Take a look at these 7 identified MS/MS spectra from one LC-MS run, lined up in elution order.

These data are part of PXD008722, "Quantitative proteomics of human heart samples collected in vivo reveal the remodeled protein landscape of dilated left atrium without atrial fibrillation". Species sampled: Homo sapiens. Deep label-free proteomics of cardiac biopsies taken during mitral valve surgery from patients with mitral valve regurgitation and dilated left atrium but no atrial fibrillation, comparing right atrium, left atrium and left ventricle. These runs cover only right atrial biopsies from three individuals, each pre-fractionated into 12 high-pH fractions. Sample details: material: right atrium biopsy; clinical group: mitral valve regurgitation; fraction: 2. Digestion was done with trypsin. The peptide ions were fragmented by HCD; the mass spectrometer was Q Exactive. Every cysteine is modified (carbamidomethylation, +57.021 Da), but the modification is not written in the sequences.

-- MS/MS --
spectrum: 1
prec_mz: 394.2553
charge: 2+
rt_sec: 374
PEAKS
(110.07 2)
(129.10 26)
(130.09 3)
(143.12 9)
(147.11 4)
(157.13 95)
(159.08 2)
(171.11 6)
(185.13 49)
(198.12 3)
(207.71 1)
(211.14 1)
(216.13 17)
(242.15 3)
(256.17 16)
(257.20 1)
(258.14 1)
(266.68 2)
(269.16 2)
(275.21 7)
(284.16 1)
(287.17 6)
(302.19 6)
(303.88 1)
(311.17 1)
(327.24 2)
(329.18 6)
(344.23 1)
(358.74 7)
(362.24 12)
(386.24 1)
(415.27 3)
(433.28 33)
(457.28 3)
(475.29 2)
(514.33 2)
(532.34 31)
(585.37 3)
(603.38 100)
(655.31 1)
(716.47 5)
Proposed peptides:
- ALAVASKK (0.99)
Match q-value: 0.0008 | Taxon: Homo sapiens | Measured neutral mass: 786.496 Da
Assigned peaks: y1 (147.11); y2 (275.21); y3 (362.24); y4 (433.28); y5 (532.34); y5(2+) (266.68); y6 (603.38); y6(2+) (302.19); y7 (716.47); y7(2+) (358.74); b2 (185.13); b3 (256.17); y1-H2O (129.10); y1-NH3 (130.09); y2-H2O (257.20); y3-H2O (344.23); y4-H2O (415.27); y5-H2O (514.33); y6-H2O (585.37); a2 (157.13); int(AV-CO) (143.12); int(AS) (159.08); int(AV) (171.11); int(SK-H2O) (198.12); int(SK) (216.13); int(AVA) (242.15); int(VAS) (258.14); int(ASK-H2O) (269.16); int(ASK) (287.17); int(AVAS) (329.18); int(VASK) (386.24)

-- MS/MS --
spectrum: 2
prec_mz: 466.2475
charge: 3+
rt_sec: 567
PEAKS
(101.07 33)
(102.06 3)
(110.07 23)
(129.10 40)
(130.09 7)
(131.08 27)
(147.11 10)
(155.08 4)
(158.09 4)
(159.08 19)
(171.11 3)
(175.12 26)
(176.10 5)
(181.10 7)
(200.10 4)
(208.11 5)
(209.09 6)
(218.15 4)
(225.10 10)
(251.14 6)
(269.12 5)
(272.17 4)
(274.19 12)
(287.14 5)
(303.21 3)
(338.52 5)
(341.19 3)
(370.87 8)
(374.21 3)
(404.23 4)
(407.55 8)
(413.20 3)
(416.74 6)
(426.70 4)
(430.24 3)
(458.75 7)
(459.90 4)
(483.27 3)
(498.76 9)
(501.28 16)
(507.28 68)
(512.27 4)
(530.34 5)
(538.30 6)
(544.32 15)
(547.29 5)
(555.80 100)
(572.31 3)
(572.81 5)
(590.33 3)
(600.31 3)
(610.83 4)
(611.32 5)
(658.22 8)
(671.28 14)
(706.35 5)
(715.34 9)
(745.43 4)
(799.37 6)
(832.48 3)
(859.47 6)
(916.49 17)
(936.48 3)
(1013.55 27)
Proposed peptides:
- SAQPPGNSQNIKR (0.99)
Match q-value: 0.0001 | Taxon: Homo sapiens | Measured neutral mass: 1395.721 Da
Assigned peaks: y1 (175.12); y2 (303.21); y4 (530.34); y6 (745.43); y7 (859.47); y7(2+) (430.24); y8 (916.49); y8(2+) (458.75); y9 (1013.55); y9(2+) (507.28); y10(2+) (555.80); y10(3+) (370.87); b2 (159.08); b3 (287.14); y1-NH3 (158.09); y9-NH3(2+) (498.76); y10-NH3(2+) (547.29); y11-H2O(2+) (610.83); y11-NH3(2+) (611.32); b3-H2O (269.12); a2 (131.08); int(PG) (155.08); int(AQ) (200.10); immonium Q (101.07)

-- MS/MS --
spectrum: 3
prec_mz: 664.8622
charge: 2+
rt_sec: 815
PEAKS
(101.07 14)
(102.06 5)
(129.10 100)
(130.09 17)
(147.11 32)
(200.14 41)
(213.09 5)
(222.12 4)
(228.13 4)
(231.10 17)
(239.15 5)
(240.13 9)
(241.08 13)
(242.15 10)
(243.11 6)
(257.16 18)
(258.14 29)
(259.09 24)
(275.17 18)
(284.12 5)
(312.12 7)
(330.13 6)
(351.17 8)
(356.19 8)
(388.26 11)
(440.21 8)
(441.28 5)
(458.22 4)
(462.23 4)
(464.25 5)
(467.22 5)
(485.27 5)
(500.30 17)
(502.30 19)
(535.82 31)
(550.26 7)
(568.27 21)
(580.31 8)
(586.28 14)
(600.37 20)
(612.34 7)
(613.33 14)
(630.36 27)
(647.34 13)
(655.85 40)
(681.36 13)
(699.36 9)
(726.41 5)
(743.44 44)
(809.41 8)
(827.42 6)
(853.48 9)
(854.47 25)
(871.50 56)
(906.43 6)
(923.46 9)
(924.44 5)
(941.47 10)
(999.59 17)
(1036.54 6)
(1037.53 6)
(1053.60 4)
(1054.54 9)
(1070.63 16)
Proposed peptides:
- EEAKQIQNLQK (0.99)
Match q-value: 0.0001 | Taxon: Homo sapiens | Measured neutral mass: 1327.710 Da
Assigned peaks: y1 (147.11); y2 (275.17); y3 (388.26); y4 (502.30); y5 (630.36); y6 (743.44); y7 (871.50); y8 (999.59); y8(2+) (500.30); y9 (1070.63); y9(2+) (535.82); b2 (259.09); b3 (330.13); b4 (458.22); b5 (586.28); b6 (699.36); b7 (827.42); b8 (941.47); b9 (1054.54); y1-H2O (129.10); y1-NH3 (130.09); y2-H2O (257.16); y2-NH3 (258.14); y4-NH3 (485.27); y5-NH3 (613.33); y6-NH3 (726.41); y7-NH3 (854.47); y9-NH3 (1053.60); b2-H2O (241.08); b3-H2O (312.12); b4-H2O (440.21); b5-H2O (568.27); b6-H2O (681.36); b7-H2O (809.41); b8-H2O (923.46); b8-NH3 (924.44); b8-H2O(2+) (462.23); b9-H2O (1036.54); b9-NH3 (1037.53); a1 (102.06); a2 (231.10); prec-H2O(2+) (655.85); int(AK) (200.14); int(NL) (228.13); int(QI) (242.15); int(QN) (243.11); int(IQN) (356.19); int(AKQI) (441.28); immonium Q (101.07)

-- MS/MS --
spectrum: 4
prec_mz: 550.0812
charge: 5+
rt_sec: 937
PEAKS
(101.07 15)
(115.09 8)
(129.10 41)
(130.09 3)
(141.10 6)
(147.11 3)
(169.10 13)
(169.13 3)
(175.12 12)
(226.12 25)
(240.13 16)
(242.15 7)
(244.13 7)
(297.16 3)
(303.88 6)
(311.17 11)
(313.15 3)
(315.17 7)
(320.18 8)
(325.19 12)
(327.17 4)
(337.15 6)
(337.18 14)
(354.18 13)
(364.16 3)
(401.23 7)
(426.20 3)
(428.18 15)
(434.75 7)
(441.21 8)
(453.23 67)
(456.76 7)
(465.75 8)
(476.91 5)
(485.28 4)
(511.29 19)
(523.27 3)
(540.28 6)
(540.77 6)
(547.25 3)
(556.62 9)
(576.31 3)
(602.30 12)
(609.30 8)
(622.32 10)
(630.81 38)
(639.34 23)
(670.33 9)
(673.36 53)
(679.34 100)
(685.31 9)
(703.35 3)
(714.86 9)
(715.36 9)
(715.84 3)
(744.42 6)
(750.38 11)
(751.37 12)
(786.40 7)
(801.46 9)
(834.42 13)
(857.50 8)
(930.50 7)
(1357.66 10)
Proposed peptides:
- DKAPVQPQQSPAAAPGGTDEKPSGKER (0.99)
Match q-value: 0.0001 | Taxon: Homo sapiens | Measured neutral mass: 2745.370 Da
Assigned peaks: y1 (175.12); y5 (576.31); y6 (673.36); y6(2+) (337.18); y7 (801.46); y7(2+) (401.23); y8 (930.50); y8(2+) (465.75); y9(2+) (523.27); y11(2+) (602.30); y12(2+) (630.81); y13 (1357.66); y13(2+) (679.34); y13(3+) (453.23); y14(2+) (714.86); y14(3+) (476.91); y15(2+) (750.38); y17(2+) (834.42); y17(3+) (556.62); y21(3+) (703.35); b2 (244.13); b3 (315.17); b5 (511.29); b6 (639.34); b6(2+) (320.18); b10(2+) (540.28); y13-H2O(2+) (670.33); b2-H2O (226.12); b3-H2O (297.16); b6-NH3 (622.32); b6-H2O(2+) (311.17); int(AP-CO) (141.10); int(AP) (169.10); int(PAA) (240.13); int(QSP) (313.15); int(PVQ) (325.19); int(SPAA) (327.17); int(QPQ) (354.18); int(PGGTD) (428.18); int(PQQS) (441.21); int(PQQSPA) (609.30); immonium Q (101.07); b10(2+) iso1 (540.77); y14(2+) iso1 (715.36)

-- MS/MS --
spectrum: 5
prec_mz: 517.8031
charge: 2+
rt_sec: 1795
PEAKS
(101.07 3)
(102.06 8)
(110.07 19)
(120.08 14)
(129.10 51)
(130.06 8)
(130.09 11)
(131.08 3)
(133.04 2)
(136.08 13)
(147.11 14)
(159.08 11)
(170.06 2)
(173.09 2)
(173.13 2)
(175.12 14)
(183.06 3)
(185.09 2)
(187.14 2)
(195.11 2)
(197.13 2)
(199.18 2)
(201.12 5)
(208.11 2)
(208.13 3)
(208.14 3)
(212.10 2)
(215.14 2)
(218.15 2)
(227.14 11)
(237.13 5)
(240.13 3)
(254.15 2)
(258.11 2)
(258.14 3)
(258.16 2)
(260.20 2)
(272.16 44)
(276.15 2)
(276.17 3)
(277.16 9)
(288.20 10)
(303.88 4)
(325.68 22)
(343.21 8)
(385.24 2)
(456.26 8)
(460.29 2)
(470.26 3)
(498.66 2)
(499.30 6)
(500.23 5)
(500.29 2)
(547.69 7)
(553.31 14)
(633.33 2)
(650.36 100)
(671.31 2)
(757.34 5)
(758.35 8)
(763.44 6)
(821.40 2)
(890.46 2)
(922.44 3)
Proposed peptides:
- SALLPPPSPR (0.99)
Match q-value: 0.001 | Taxon: Homo sapiens | Measured neutral mass: 1033.592 Da
Assigned peaks: y1 (175.12); y4 (456.26); y5 (553.31); y5(2+) (277.16); y6 (650.36); y6(2+) (325.68); b2 (159.08); b3 (272.16); b4 (385.24); y6-NH3 (633.33); b3-H2O (254.15); a2 (131.08); int(PS) (185.09); int(PP) (195.11)

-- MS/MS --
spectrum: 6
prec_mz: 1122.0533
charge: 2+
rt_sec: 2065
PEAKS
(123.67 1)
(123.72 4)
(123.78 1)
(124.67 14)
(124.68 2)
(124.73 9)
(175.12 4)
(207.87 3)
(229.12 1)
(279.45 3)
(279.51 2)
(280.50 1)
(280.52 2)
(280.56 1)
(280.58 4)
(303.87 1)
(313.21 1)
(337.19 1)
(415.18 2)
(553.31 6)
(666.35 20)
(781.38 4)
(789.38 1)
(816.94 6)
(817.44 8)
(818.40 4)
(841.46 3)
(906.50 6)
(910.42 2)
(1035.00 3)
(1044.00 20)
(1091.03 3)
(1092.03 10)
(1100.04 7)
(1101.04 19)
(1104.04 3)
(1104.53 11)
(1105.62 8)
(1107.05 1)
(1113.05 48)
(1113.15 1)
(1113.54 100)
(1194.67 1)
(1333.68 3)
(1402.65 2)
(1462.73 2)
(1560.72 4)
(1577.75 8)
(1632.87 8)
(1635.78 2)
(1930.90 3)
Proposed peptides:
- RRGAISAEVYTEEDAASYVR (0.90)
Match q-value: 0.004 | Taxon: Homo sapiens | Measured neutral mass: 2242.092 Da
Assigned peaks: y1 (175.12); y6 (666.35); y7 (781.38); y8 (910.42); y12 (1402.65); y18 (1930.90); y19(2+) (1044.00); b2 (313.21); b8 (841.46); b12 (1333.68); b13 (1462.73); b14 (1577.75); b14(2+) (789.38); b19(2+) (1035.00); b14-NH3 (1560.72); prec-H2O(2+) (1113.05); prec-NH3(2+) (1113.54); int(EV) (229.12)

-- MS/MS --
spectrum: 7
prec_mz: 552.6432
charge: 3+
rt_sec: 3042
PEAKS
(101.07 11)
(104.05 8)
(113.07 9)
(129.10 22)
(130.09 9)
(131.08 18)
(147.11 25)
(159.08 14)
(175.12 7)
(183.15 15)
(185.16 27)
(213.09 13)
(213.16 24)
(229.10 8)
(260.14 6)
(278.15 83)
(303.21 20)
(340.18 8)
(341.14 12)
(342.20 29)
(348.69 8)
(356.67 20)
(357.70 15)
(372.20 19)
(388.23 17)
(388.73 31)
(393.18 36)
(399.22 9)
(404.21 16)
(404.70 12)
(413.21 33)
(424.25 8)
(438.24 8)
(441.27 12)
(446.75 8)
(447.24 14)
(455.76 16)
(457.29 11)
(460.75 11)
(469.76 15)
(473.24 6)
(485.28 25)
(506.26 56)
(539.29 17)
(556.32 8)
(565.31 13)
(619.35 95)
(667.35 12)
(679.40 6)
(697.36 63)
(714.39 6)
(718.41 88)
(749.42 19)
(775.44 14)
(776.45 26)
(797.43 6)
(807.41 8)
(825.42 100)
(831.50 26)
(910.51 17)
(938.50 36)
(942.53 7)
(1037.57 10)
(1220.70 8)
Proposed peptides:
- GTGRIPDQLVILDMK (0.99)
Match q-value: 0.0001 | Taxon: Homo sapiens | Measured neutral mass: 1654.908 Da
Assigned peaks: y1 (147.11); y2 (278.15); y3 (393.18); y4 (506.26); y5 (619.35); y6 (718.41); y7 (831.50); y13(2+) (749.42); b2 (159.08); b4 (372.20); b5 (485.28); b7 (697.36); b8 (825.42); b8(2+) (413.21); b9 (938.50); b9(2+) (469.76); b10 (1037.57); y1-H2O (129.10); y1-NH3 (130.09); y2-H2O (260.14); y8-NH3 (942.53); b6-NH3 (565.31); b7-H2O(2+) (340.18); b8-H2O (807.41); b8-H2O(2+) (404.21); b8-NH3(2+) (404.70); b9-H2O(2+) (460.75); a2 (131.08); a5 (457.29); a8 (797.43); a9 (910.51); int(LV-CO) (185.16); int(PD) (213.09); int(LV) (213.16); int(PDQ) (341.14); int(ILD) (342.20); int(VILD) (441.27); int(ILDM) (473.24); immonium Q (101.07); immonium M (104.05)